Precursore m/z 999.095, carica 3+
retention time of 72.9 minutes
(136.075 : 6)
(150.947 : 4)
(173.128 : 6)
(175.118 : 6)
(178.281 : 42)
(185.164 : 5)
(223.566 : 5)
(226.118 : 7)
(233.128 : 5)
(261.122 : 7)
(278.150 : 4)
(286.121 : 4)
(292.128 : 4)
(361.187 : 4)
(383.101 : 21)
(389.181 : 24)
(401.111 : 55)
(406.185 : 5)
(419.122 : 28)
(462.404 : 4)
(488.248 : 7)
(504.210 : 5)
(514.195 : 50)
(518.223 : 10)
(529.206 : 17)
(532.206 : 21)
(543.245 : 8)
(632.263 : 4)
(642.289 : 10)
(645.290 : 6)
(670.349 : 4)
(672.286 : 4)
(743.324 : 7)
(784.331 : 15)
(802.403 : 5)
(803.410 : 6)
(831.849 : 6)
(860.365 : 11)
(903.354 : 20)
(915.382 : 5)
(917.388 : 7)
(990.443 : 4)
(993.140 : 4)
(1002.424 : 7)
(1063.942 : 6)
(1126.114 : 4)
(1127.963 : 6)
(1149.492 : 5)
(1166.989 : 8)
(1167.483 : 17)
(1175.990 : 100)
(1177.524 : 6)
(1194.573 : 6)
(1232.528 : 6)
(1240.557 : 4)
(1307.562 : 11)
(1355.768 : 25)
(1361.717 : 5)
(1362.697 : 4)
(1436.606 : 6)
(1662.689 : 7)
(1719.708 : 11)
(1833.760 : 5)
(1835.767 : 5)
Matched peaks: y1+ 175.118, y3+ 406.185, y4+ 543.245, y5+ 672.286, y6+ 743.324, y7+ 903.354, y8+ 1002.424, y9+ 1149.492, y11+ 1307.562, y12+ 1436.606, y14+ 1662.689, y14++ 831.849, y15+ 1719.708, y15++ 860.365, y16+ 1833.760, y16++ 917.388, y21++ 1175.990, y22++ 1232.528, b4+ 419.122, b5+ 532.206, b6+ 645.290, y21-H2O++ 1166.989, y21-NH3++ 1167.483, b4-H2O+ 401.111, b5-H2O+ 514.195, a5+ 504.210, int PGA 226.118, int GAY 292.128, int PGAY 389.181, int PGAYE 518.223, int PGAYEN 632.263, immonium Y 136.075
Proposed peptide: C(pyrocam)SSTLLPGAYENGPEEGTFVC(cam)AEHC(cam)AR
Confidence: 0.70

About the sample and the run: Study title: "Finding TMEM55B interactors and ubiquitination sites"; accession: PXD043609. organism=Homo sapiens. Experimental condition: strain: U2OS; material: cells; genotype: overexpression of TMEM55B-GFP; extract: GFP immunoprecipitation, gel bands. Protein cleavage by trypsin. Mass spectrometer: Orbitrap Fusion Lumos. Fragmentation method: HCD.